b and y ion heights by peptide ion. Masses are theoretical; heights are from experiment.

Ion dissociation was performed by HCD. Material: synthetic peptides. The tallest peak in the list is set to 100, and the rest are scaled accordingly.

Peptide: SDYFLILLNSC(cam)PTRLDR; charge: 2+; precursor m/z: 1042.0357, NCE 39
175.119	63	y1
203.066	8	b2
290.146	6	y2
366.130	100	b3
403.230	6	y3
513.198	41	b4
616.314	5	y10++
626.282	37	b5
672.856	6	y11++
729.398	7	y12++
739.366	10	b6
785.940	5	y13++
941.006	37	y15++
1344.705	4	y11
1457.789	4	y12
1908.952	6	b16

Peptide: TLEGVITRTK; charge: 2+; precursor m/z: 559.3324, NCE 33
147.113	9	y1
215.139	46	b2
248.160	19	y2
309.700	2	y5++
344.182	5	b3
387.745	4	y7++
401.203	6	b4
404.262	5	y3
452.267	15	y8++
500.271	4	b5
505.309	21	y4
508.809	7	y9++
618.393	46	y5
717.462	11	y6
774.483	63	y7
870.504	1	b8
903.526	100	y8
971.552	1	b9
1016.610	2	y9

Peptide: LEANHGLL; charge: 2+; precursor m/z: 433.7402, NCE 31
132.102	36	y1
243.134	49	b2
439.266	70	y4
622.294	80	b6
624.346	70	y6
735.378	38	b7
753.389	100	y7

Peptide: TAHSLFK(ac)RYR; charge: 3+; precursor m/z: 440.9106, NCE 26
173.092	9	b2
175.119	3	y1
310.151	7	b3
338.182	1	y2
406.232	3	y5++
462.774	12	y6++
506.290	96	y7++
574.820	100	y8++
610.338	15	y9++

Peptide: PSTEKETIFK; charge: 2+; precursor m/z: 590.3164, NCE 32
147.113	84	y1
185.092	53	b2
286.140	11	b3
294.181	100	y2
383.229	4	y6++
387.187	14	b7++
407.265	9	y3
415.182	24	b4
443.729	5	b8++
447.750	4	y7++
498.274	34	y8++
508.313	26	y4
517.264	2	b9++
541.790	88	y9++
543.277	17	b5
637.356	34	y5
672.320	13	b6
765.451	41	y6
773.368	17	b7
886.452	36	b8
894.493	31	y7
995.541	69	y8
1033.520	25	b9
1082.573	80	y9

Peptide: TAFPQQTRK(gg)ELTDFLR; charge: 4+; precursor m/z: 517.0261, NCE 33
173.092	32	b2
175.119	7	y1
288.203	4	y2
320.160	3	b3
435.271	20	y3
550.298	17	y4
568.309	1	y8++
582.648	100	y13+++
631.671	23	y14+++
646.359	4	y9++
651.346	20	y5
696.883	13	y10++
760.913	42	y11++
764.430	7	y6
824.942	50	y12++
873.468	31	y13++
893.473	2	y7

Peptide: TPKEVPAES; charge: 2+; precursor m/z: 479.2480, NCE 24
106.050	18	y1
199.108	2	b2
235.092	12	y2
306.130	1	y3
326.687	11	b6++
362.205	19	b7++
403.182	19	y4
426.727	100	b8++
428.724	5	y8++
456.245	3	b4
555.314	34	b5
652.366	4	b6
723.404	41	b7
759.388	1	y7
852.446	18	b8

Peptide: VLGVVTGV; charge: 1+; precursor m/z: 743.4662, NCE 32
118.086	3	y1
175.108	7	y2
213.160	32	b2
270.181	100	b3
276.155	23	y3
369.250	89	b4
375.224	12	y4
468.318	15	b5
626.387	6	b7

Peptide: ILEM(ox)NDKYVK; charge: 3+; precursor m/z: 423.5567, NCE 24
147.113	6	y1
227.175	7	b2
246.181	1	y2
409.245	1	y3
457.226	7	y7++
521.747	58	y8++
537.340	2	y4
578.289	100	y9++
766.409	3	y6
913.445	3	y7